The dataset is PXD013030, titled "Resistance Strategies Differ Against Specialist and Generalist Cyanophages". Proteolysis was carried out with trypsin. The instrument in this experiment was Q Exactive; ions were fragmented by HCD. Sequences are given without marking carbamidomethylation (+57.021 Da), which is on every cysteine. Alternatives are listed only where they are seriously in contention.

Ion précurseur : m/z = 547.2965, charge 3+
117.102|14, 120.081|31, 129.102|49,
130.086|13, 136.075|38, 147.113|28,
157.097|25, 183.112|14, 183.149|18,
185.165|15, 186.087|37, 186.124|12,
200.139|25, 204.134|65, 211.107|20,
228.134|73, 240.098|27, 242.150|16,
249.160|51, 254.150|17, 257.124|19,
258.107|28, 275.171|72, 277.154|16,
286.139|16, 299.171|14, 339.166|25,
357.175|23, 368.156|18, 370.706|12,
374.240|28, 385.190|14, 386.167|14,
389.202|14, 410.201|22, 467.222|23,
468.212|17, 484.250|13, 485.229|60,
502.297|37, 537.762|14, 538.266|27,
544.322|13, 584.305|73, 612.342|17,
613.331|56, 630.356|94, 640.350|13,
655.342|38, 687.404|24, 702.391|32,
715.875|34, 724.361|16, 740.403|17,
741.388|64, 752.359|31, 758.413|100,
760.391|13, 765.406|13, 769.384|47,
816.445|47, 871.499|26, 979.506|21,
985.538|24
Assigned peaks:
129.102 y1-H2O
130.086 y1-NH3
147.113 y1
186.087 int. AN
186.124 y2-H2O
200.139 a2
204.134 y2
211.107 b2-NH3
228.134 b2
240.098 int. QE-H2O
242.150 int. IQ
257.124 int. QQ
258.107 int. QE
275.171 y3
299.171 int. QVA
339.166 b3-H2O
357.175 b3
368.156 int. QEQ-H2O
374.240 y4
386.167 int. QEQ
467.222 b4-H2O
468.212 b4-NH3
484.250 int. NIQQ
485.229 b4
502.297 y5
584.305 b5
613.331 y6-NH3
630.356 y6
655.342 b6
741.388 y7-NH3
752.359 b7-NH3
758.413 y7
769.384 b7
871.499 y8
985.538 y9
Interpretation: VQEQVANIQQQVAGK
Estimated confidence: firm, 99%
Runners-up: nothing close
Elemental formula: C69H118N22O24; Monoisotopic mass: 1638.8689 Da; Precursor error: -0.8 ppm; Order taken from the database: V1-Q2